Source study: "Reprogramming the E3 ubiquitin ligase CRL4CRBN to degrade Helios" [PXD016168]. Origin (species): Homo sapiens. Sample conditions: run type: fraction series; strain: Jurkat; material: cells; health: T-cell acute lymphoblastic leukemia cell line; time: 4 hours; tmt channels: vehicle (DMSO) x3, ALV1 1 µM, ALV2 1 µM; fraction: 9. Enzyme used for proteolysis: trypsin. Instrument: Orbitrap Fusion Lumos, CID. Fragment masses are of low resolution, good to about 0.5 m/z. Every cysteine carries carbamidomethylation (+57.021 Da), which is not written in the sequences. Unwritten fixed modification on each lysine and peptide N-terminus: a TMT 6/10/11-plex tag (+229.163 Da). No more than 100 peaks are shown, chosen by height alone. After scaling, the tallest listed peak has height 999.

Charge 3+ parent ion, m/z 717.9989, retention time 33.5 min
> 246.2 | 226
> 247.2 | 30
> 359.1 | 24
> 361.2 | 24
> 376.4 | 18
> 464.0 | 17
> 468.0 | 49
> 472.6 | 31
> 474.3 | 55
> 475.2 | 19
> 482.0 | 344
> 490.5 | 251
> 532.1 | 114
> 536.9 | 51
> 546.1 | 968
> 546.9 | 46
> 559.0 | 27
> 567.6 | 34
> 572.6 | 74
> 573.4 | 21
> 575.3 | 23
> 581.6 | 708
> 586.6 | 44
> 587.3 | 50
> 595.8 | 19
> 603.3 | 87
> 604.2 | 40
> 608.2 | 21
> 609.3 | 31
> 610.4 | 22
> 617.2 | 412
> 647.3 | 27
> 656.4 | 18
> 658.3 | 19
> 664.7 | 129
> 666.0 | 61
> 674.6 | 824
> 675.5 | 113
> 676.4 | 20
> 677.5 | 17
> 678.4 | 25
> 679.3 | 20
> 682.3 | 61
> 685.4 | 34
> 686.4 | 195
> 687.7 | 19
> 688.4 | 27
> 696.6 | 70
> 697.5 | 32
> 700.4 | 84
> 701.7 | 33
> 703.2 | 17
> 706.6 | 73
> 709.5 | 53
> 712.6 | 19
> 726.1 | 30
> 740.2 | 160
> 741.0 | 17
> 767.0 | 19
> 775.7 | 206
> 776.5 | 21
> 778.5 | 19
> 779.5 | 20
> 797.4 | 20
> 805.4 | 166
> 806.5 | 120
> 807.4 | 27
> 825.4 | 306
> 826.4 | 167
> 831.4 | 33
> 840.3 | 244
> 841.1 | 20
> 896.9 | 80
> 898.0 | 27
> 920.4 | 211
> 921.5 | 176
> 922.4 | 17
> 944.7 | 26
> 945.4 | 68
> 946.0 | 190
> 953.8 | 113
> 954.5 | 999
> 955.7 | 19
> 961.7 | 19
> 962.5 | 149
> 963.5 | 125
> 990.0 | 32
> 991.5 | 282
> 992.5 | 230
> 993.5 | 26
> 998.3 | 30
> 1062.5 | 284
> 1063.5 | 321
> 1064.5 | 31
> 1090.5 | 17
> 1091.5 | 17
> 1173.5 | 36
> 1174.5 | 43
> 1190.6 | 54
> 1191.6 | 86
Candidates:
#1 EYSSEHQAADMAEIDAR, probability 99%
Mods: only the fixed ones | Molecular formula: C86[13C]4H139N24[15N]O34S | Theoretical neutral mass: 2150.9742 Da | Precursor mass error: +0.3 ppm | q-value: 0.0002 | Measured neutral mass: 2150.975 Da | Order not shown by the fragments: E1-S3, S4-E5, A16-R17
Marked peaks: [(246.2, "y2"), (361.2, "y3"), (474.3, "y4"), (475.2, "y4 isotope"), (482.0, "b6++"), (532.1, "y10++"), (546.1, "b7++"), (581.6, "b8++"), (603.3, "y5"), (604.2, "y5 isotope"), (609.3, "b3"), (617.2, "b9++"), (664.7, "y12++"), (674.6, "b10++"), (678.4, "b4-H2O"), (740.2, "b11++"), (775.7, "b12++"), (805.4, "y7"), (825.4, "b5"), (826.4, "b5 isotope"), (840.3, "b13++"), (920.4, "y8"), (953.8, "b15++"), (962.5, "b6"), (991.5, "y9"), (1062.5, "y10"), (1173.5, "y11-NH3"), (1190.6, "y11")]